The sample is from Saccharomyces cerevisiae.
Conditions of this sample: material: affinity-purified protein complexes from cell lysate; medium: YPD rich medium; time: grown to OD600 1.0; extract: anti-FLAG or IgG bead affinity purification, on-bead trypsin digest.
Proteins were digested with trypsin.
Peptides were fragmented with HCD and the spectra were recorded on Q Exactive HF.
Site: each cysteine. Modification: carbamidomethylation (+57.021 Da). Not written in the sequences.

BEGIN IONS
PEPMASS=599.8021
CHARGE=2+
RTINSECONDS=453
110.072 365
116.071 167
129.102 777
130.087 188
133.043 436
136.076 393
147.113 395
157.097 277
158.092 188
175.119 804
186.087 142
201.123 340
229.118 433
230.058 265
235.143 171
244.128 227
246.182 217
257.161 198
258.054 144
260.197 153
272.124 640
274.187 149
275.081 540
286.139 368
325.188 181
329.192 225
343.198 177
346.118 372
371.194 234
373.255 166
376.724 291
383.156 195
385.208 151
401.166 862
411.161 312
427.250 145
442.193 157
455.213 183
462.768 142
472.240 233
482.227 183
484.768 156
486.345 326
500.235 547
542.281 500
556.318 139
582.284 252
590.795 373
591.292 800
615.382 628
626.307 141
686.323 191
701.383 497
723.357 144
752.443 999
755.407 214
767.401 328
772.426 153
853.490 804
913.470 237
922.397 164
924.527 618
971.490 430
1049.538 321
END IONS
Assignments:
* 110.072 = H immonium
* 133.043 = a1+
* 158.092 = y1-NH3+
* 175.119 = y1+
* 186.087 = NA internal
* 257.161 = y2-NH3+
* 258.054 = b2-NH3+
* 274.187 = y2+
* 275.081 = b2+
* 346.118 = b3+
* 373.255 = y3+
* 376.724 = y6++
* 427.250 = y7++
* 462.768 = y8++
* 486.345 = y4+
* 590.795 = p-H2O++
* 591.292 = p-NH3++
* 615.382 = y5+
* 752.443 = y6+
* 853.490 = y7+
* 924.527 = y8+
Best match: CNATHELVVR
Confidence: 99%
Mods: only the fixed ones
Chemical formula: C49H83N17O16S
Monoisotopic mass: 1197.5924 Da
Mass error: -2.3 ppm
Intensity explained: 41%
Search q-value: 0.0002
Protein: V-type proton ATPase catalytic subunit A (VMA1, P17255)
Protein positions: 358-367
Protein's organism: Saccharomyces cerevisiae
Peptide ends: one end was not made by the enzyme
Order not shown by the fragments: C1-N2